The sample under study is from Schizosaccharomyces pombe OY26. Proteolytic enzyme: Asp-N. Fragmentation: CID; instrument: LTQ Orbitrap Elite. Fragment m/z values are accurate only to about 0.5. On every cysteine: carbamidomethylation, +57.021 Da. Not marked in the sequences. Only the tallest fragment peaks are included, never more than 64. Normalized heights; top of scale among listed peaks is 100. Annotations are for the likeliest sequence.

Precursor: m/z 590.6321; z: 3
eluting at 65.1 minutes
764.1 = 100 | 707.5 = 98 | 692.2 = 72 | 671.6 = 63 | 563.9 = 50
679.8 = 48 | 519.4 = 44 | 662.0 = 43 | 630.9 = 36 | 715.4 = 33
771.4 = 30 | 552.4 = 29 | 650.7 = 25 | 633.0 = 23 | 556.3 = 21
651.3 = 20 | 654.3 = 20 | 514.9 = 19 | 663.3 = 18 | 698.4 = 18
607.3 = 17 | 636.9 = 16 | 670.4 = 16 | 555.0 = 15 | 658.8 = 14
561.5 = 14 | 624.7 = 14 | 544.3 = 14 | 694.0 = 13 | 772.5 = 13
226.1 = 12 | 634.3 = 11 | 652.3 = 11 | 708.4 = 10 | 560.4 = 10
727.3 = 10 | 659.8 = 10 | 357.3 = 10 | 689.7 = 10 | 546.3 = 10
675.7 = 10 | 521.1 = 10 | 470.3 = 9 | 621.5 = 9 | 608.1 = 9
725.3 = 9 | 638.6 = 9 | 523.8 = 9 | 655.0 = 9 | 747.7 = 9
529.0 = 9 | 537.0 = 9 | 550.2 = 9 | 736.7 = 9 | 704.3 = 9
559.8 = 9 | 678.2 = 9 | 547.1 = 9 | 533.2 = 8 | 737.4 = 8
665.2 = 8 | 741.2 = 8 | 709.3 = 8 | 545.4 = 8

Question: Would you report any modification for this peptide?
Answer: No, there is none to report.

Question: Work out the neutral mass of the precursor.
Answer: First m/z − 1.00728, then × 3: 1768.874 Da.

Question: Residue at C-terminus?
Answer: Lysine (K).

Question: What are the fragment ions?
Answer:
b2-18 226.1
b3 357.3
b4 470.3
y4 556.3
y9(2+) 563.9
y10(2+) 607.3
y12(2+) 707.5
y13(2+) 764.1
y6 771.4
y6 M+1 772.5

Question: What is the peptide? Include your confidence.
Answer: DKILSSPEESKMFMK
Confidence in the match: 99%

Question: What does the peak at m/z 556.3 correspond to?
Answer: The m/z 556.3 peak is y4, meaning the last 4 residues (MFMK), charge 1+.

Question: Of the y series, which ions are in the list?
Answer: y4, y6, y9, y10, y12 and y13.

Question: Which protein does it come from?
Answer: Signal peptidase complex subunit 3 (spc3, Q10259), residues 112 to 126.